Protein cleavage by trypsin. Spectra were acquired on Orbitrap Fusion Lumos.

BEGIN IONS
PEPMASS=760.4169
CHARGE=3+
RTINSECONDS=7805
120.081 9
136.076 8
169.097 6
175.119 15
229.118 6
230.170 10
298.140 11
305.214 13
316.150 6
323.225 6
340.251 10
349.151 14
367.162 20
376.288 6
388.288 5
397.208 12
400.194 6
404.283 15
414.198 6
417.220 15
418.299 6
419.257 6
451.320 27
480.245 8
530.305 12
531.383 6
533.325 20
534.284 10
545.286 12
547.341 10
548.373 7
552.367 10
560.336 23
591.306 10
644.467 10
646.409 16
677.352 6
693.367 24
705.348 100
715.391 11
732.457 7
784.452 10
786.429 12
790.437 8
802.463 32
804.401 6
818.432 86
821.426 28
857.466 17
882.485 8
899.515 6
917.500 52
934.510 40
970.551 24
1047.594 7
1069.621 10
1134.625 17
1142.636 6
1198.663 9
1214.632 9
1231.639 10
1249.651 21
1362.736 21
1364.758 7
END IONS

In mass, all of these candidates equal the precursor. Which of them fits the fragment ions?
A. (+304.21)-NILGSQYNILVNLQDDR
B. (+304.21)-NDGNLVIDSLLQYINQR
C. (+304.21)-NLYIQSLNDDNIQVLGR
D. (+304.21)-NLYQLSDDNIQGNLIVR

Answer: B
The b and y ions that match come to 2 for A, 16 for B, 2 for C and 2 for D.

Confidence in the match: firm
Identified fragments: {"imm(Y)": 136.076, "y1": 175.119, "ID internal": 229.118, "IDS-18 internal": 298.140, "tag ion": 305.214, "IDS internal": 316.150, "y3-17": 400.194, "y3": 417.220, "b1": 419.257, "y4": 530.305, "b2": 534.284, "b3": 591.306, "a4": 677.352, "y5": 693.367, "b4": 705.348, "a5": 790.437, "y6-17": 804.401, "b5": 818.432, "y6": 821.426, "b6": 917.500, "y7": 934.510, "y8": 1047.594, "y9": 1134.625, "b9-18": 1214.632, "y10-18": 1231.639, "y10": 1249.651, "y11": 1362.736}